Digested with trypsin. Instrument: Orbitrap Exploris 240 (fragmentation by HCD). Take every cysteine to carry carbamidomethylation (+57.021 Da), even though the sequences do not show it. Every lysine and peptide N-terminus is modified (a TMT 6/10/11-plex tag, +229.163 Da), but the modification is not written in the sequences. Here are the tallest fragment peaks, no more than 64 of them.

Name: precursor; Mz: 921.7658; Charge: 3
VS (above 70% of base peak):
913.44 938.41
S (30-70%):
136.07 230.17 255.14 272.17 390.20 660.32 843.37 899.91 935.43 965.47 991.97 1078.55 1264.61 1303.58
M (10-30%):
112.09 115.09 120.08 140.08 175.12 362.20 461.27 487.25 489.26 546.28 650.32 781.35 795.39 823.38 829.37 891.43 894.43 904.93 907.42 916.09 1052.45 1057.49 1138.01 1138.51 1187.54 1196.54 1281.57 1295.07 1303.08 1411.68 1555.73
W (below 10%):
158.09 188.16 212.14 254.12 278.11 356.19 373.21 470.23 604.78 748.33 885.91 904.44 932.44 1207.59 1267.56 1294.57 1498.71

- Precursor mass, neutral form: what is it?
  (m/z − 1.00728) × 3 = 2762.276 Da.

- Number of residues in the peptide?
  Its length is 22 residues.

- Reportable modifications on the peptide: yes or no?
  No.

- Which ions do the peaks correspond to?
  175.12 is y1, 272.17 is y2, 373.21 is y3, 487.25 is y4, 650.32 is y5, 781.35 is y6, 894.43 is y7, 965.47 is y8, 1078.55 is y9, 1207.59 is y10, 1264.61 is y11, 1411.68 is y12, 1498.71 is y13, 1555.73 is y14, 913.44 is y16^2, 1138.01 is y20^2, 1187.54 is y21^2, 390.20 is b1, 489.26 is b2, 546.28 is b3, 660.32 is b4, 823.38 is b5, 938.41 is b6, 1052.45 is b7, 604.78 is b8^2, 843.37 is b13^2, 899.91 is b14^2, 935.43 is b15^2, 991.97 is b16^2, 1057.49 is b17^2, 158.09 is y1-NH3, 255.14 is y2-NH3, 356.19 is y3-NH3, 470.23 is y4-NH3, 904.44 is y16-H2O^2, 904.93 is y16-NH3^2, 362.20 is a1, 461.27 is a2, 795.39 is a5, 916.09 is precursor-NH3^3, 278.11 is internal-NY, 112.09 is imm R-NH3, 120.08 is imm F, 136.07 is imm Y, 230.17 is intact tag, 1138.51 is y20^2+i

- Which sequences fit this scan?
  CVGNYDNRGSFGELALMYNTPR [high, 99%]

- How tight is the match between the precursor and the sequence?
  The m/z should be 921.7775 in theory, so the error is -12.7 ppm.

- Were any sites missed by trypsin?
  Yes: after R8 (1 in all).

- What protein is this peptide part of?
  cAMP-dependent protein kinase type II-beta regulatory subunit (Prkar2b, P31324), residues 209 to 230.